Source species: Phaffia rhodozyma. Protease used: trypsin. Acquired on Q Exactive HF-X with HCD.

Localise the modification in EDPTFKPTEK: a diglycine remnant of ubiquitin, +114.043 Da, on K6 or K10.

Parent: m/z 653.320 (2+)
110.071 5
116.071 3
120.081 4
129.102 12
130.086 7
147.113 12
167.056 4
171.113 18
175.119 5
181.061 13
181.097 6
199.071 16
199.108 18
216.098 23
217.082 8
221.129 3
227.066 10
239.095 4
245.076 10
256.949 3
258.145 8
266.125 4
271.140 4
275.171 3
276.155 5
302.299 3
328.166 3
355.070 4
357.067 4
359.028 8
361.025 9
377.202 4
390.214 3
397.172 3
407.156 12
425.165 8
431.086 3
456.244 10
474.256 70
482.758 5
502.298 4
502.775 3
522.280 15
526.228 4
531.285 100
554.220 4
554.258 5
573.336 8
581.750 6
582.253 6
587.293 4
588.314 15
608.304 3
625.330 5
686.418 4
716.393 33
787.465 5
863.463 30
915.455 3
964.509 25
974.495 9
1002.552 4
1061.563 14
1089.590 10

Looking at y1 at 147.113, y2 at 276.155 and y4 at 474.256, the match is with K6, not with K10. EDPTFK[+114.0429]PTEK, with K6 as the site.

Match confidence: 0.99
Fragment ions: {"147.113": "y1", "276.155": "y2", "377.202": "y3", "474.256": "y4", "716.393": "y5", "863.463": "y6", "964.509": "y7", "482.758": "y7++", "1061.563": "y8", "531.285": "y8++", "245.076": "b2", "129.102": "y1-H2O", "130.086": "y1-NH3", "258.145": "y2-H2O", "456.244": "y4-H2O", "522.280": "y8-H2O++", "227.066": "b2-H2O", "425.165": "b4-H2O", "217.082": "a2", "171.113": "internal-PT-CO", "181.097": "internal-PT-H2O", "199.108": "internal-PT", "390.214": "internal-FK[+114.0429]", "588.314": "internal-PTFK[+114.0429]", "120.081": "F immonium"}